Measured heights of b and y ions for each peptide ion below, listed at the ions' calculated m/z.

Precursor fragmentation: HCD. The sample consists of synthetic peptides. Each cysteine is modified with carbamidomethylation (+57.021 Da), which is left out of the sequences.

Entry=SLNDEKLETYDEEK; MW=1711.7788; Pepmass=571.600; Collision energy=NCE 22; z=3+
201.123 / 230 b2+
276.155 / 10 y2+
315.166 / 10 b3+
392.672 / 20 y6++
465.232 / 20 b8++
520.225 / 20 y4+
577.782 / 10 y9++
642.304 / 40 y10++
683.288 / 30 y5+
699.817 / 100 y11++
756.839 / 999 y12++
784.336 / 50 y6+
813.381 / 10 y13++
913.379 / 10 y7+

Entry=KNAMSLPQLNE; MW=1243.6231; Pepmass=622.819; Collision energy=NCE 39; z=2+
148.060 / 323 y1+
243.145 / 169 b2+
262.103 / 476 y2+
314.182 / 138 b3+
323.173 / 15 b6++
371.699 / 31 b7++
375.187 / 77 y3+
445.223 / 123 b4+
532.255 / 154 b5+
600.299 / 246 y5+
645.339 / 999 b6+
742.392 / 77 b7+
870.450 / 261 b8+
983.534 / 31 b9+

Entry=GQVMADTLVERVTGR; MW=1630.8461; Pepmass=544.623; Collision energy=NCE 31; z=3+
175.119 / 40 y1+
186.087 / 480 b2+
285.156 / 120 b3+
294.682 / 10 y5++
432.257 / 20 y4+
465.280 / 10 y8++
515.804 / 200 y9++
573.317 / 170 y10++
608.836 / 509 y11++
674.356 / 999 y12++
723.890 / 849 y13++

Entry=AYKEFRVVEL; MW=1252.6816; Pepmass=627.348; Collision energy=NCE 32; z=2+
132.102 / 70 y1+
235.108 / 90 b2+
261.145 / 20 y2+
360.213 / 20 y3+
363.203 / 40 b3+
398.211 / 90 b6++
447.745 / 80 b7++
492.245 / 90 b4+
497.279 / 80 b8++
510.298 / 539 y8++
561.801 / 170 b9++
591.830 / 140 y9++
615.382 / 80 y5+
639.314 / 20 b5+
762.451 / 490 y6+
795.415 / 70 b6+
891.493 / 999 y7+
894.483 / 90 b7+
993.552 / 150 b8+
1019.588 / 629 y8+
1122.594 / 70 b9+

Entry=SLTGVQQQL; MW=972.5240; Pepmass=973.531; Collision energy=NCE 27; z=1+
132.102 / 50 y1+
201.123 / 150 b2+
260.160 / 490 y2+
302.171 / 200 b3+
359.193 / 529 b4+
388.219 / 649 y3+
458.261 / 969 b5+
516.278 / 899 y4+
586.320 / 759 b6+
615.346 / 110 y5+
672.367 / 180 y6+
714.378 / 999 b7+
773.415 / 599 y7+
842.437 / 749 b8+
886.499 / 20 y8+

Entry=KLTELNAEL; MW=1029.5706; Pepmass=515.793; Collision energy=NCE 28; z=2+
132.102 / 979 y1+
242.186 / 150 b2+
261.145 / 120 y2+
332.182 / 30 y3+
343.234 / 60 b3+
350.205 / 150 b6++
385.724 / 160 b7++
446.225 / 30 y4+
450.245 / 90 b8++
472.277 / 180 b4+
585.361 / 240 b5+
699.404 / 559 b6+
770.441 / 929 b7+
899.483 / 999 b8+

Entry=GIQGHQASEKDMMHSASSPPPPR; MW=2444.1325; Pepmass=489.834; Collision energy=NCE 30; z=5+
171.113 / 130 b2+
175.119 / 280 y1+
233.642 / 70 y4++
272.172 / 240 y2+
282.169 / 110 y5++
299.171 / 60 b3+
369.224 / 999 y3+
466.277 / 699 y4+
517.566 / 70 b14+++
546.577 / 120 b15+++
563.330 / 50 y5+
570.256 / 140 b16+++
576.276 / 40 b11++
599.267 / 110 b17+++
621.310 / 20 b6+
628.277 / 100 b18+++
692.347 / 30 b7+
707.316 / 40 b13++
775.846 / 70 b14++
854.880 / 20 b16++
898.396 / 20 b17++
908.422 / 10 b9+

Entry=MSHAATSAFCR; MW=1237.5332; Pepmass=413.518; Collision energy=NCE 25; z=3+
175.119 / 70 y1+
219.080 / 20 b2+
241.613 / 190 y3++
277.131 / 80 y4++
320.647 / 40 y5++
335.150 / 400 y2+
343.650 / 20 b7++
427.176 / 100 b4+
482.218 / 999 y3+
498.213 / 150 b5+
553.255 / 410 y4+
554.254 / 160 y10++
599.261 / 80 b6+
640.287 / 280 y5+
686.293 / 60 b7+
741.335 / 50 y6+
757.330 / 40 b8+
812.372 / 20 y7+
883.409 / 30 y8+

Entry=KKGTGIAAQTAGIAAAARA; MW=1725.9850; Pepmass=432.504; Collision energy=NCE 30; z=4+
129.102 / 100 b2++
194.619 / 20 y4++
230.137 / 60 y5++
246.156 / 30 y2+
257.197 / 10 b2+
265.656 / 70 y6++
317.193 / 270 y3+
319.522 / 10 b10+++
322.198 / 20 y7++
328.708 / 20 b7++
343.201 / 20 b11+++
362.208 / 30 b12+++
364.227 / 50 b8++
388.230 / 719 y4+
428.256 / 140 b9++
459.267 / 899 y5+
472.288 / 30 b5+
478.780 / 190 b10++
514.298 / 90 b11++
530.305 / 999 y6+
542.809 / 619 b12++
585.372 / 130 b6+
599.351 / 200 b13++
634.870 / 80 b14++
643.389 / 50 y7+
656.409 / 60 b7+
670.388 / 20 b15++
700.410 / 220 y8+
727.446 / 40 b8+
771.447 / 30 y9+
855.505 / 30 b9+
872.495 / 20 y10+
956.552 / 20 b10+
1084.611 / 50 b12+